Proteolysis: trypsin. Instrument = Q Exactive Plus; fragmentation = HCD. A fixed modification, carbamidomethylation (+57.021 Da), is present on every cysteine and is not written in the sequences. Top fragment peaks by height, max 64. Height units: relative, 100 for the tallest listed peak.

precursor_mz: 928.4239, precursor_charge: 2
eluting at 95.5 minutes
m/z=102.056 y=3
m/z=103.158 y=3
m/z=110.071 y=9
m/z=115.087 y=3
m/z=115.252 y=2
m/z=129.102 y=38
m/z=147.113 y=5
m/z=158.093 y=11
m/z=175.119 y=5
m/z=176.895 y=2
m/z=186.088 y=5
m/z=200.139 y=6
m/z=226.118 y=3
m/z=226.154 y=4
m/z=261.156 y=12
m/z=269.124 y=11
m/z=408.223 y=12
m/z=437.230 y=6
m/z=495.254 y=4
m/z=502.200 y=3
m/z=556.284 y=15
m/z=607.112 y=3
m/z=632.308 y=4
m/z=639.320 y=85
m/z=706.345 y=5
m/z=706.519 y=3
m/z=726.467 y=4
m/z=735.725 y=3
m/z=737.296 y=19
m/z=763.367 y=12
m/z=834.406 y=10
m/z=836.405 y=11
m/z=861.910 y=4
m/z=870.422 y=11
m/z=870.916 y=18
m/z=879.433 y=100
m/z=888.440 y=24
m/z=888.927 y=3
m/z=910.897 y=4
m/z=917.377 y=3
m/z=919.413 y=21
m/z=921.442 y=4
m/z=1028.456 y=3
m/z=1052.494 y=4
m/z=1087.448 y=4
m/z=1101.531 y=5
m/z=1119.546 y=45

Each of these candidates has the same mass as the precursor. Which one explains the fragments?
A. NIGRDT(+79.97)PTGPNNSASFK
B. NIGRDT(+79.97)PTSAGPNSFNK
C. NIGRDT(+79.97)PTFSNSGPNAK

Answer B: NIGRDT(+79.97)PTSAGPNSFNK.

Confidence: 99%
Peak annotations: 129.102: y1-H2O+, 147.113: y1+, 200.139: a2+, 226.118: int AGP, 261.156: y2+, 269.124: int GPN, 408.223: y3+, 495.254: y4+, 556.284: b5+, 632.308: b13-H3PO4++, 639.320: b6-H3PO4+, 706.345: y6+, 737.296: b6+, 763.367: y7+, 834.406: y8+, 879.433: parent-H3PO4++, 917.377: b8-H2O+, 919.413: parent-H2O++, 921.442: y9+, 1052.494: b11-H3PO4+, 1101.531: y11-H2O+, 1119.546: y11+